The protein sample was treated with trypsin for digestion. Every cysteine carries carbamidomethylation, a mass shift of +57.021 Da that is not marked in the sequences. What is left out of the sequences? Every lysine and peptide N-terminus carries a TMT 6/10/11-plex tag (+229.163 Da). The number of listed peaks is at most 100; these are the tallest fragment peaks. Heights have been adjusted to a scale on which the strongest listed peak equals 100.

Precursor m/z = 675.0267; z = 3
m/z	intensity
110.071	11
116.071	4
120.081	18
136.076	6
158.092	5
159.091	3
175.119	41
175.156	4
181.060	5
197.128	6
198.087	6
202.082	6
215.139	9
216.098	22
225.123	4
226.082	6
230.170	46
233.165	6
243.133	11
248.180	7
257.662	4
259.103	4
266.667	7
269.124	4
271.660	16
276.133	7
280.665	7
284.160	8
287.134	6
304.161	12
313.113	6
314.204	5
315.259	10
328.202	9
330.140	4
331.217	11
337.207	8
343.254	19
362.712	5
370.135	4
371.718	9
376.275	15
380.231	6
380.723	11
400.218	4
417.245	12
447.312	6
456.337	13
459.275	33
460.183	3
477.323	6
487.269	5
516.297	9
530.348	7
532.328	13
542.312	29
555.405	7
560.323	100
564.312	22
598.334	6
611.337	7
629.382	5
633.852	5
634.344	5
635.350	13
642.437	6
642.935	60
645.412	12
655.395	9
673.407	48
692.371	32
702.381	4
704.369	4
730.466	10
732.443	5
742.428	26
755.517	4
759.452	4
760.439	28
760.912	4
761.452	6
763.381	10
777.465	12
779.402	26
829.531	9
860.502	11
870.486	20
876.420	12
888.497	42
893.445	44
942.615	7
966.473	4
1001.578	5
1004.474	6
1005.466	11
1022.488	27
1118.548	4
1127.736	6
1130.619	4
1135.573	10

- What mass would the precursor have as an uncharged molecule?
  By the relation M = (m/z − 1.00728) × 3, M is 2022.058 Da.

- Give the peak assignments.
  immonium F 120.08, y1-NH3 158.09, y1 175.12, TL-H2O internal 197.13, SQ-H2O internal 198.09, NS internal 202.08, TL internal 215.14, SQ internal 216.10, LE-H2O internal 225.12, tag ion 230.17, LE internal 243.13, NSG internal 259.10, GAF internal 276.13, y2-NH3 287.13, y2 304.16, NSGA internal 330.14, b1 331.22, y3-NH3 400.22, y3 417.25, b2 459.28, a3 532.33, b3-H2O 542.31, b3 560.32, y4 564.31, y5 635.35, a4 645.41, b4-H2O 655.40, b4 673.41, y6 692.37, a5 732.44, b5-H2O 742.43, b5 760.44, y7 779.40, a6 860.50, b6-H2O 870.49, y8-NH3 876.42, b6 888.50, y8 893.45, b7 1001.58, y9-H2O 1004.47, y9-NH3 1005.47, y9 1022.49, y10-NH3 1118.55, b8 1130.62, y10 1135.57

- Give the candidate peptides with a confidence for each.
  TQTLSQLENSGAFIER
Reliability: 0.99
Other possibilities: none in contention

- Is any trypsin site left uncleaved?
  None.

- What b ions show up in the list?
  b1, b2, b3, b4, b5, b6, b7 and b8.

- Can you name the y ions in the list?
  y1, y2, y3, y4, y5, y6, y7, y8, y9 and y10.